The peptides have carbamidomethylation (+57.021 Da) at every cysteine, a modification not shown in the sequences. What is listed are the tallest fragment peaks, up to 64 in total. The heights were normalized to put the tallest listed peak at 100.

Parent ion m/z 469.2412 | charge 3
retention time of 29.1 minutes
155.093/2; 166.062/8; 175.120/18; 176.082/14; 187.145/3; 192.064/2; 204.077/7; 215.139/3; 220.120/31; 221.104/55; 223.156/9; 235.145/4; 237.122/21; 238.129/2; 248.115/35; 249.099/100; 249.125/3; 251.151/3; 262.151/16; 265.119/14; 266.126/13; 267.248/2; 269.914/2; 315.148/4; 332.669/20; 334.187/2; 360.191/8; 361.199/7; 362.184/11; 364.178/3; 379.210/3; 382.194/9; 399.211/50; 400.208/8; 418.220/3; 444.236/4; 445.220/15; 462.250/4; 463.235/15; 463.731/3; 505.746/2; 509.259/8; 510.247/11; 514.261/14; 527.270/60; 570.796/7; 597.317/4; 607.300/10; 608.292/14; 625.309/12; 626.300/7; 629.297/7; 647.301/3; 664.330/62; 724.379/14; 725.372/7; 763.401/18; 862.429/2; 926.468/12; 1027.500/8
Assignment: HQLSEPAPAYHR
Chance of being right: 85%
Modified residues: none
Molecular formula: C62H92N20O18
Mass error: +8.5 ppm
Intensity explained: 29%
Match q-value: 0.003
Protein: Serpin A11 (SERPINA11, Q86U17)
Residues: 38-49
Precursor neutral mass: 1404.702 Da
Order not shown by the fragments: H1-Q2, S4-A7, P8-H11
Peaks accounted for: 175.120 -> y1 | 1027.500 -> y9 | 570.796 -> y10 2+ | 266.126 -> b2 | 379.210 -> b3 | 382.194 -> b7 2+ | 248.115 -> b2-H2O | 249.099 -> b2-NH3 | 361.199 -> b3-H2O | 362.184 -> b3-NH3 | 607.300 -> b11-H2O 2+ | 238.129 -> a2 | 463.235 -> precursor-H2O 3+

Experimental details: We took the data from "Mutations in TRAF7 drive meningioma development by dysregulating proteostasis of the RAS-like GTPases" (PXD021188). The sample was prepared from Homo sapiens. The sample: material: primary meningeal cells; extract: tryptic digest, total proteome. Peptides were produced with trypsin as the protease. Measurements were performed with Q Exactive HF as the instrument.